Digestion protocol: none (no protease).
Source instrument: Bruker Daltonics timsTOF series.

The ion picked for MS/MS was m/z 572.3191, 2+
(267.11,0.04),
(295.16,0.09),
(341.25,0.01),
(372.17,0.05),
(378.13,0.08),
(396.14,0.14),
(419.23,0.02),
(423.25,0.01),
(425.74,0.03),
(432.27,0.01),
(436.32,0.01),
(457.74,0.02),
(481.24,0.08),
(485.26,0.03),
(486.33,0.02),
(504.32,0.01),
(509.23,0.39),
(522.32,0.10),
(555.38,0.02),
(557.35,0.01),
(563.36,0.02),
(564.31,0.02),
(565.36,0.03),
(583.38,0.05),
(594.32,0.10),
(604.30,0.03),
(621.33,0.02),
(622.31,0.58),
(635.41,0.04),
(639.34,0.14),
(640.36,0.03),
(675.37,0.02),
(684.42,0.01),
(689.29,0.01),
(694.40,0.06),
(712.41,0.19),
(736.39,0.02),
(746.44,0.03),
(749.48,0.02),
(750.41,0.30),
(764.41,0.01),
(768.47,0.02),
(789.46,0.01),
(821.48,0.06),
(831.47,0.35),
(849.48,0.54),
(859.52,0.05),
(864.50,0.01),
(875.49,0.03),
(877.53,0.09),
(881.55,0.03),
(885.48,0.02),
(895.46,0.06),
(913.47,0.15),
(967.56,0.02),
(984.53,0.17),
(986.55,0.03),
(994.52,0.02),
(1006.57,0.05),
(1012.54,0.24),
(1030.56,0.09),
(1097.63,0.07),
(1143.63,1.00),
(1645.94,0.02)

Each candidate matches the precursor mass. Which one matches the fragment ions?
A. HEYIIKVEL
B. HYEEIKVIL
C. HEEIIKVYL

(C)
Matches (b and y ions) = 4 for A, 2 for B and 12 for C.

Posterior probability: 0.99
Marked peaks:
295.16	y2 +YL
522.32	y4 +KV
635.41	y5 +I
877.53	y7 +EI
1006.57	y8 +E
267.11	b2 +HE
396.14	b3 +E
509.23	b4 +I
622.31	b5 +I
750.41	b6 +K
849.48	b7 +V
1012.54	b8 +Y
504.32	y4-H2O
859.52	y7-H2O
378.13	b3-H2O
604.30	b5-H2O
831.47	b7-H2O
994.52	b8-H2O
481.24	a4
594.32	a5
821.48	a7
984.53	a8
1143.63	precursor
341.25	int IKV
372.17	int EEI
485.26	int EEII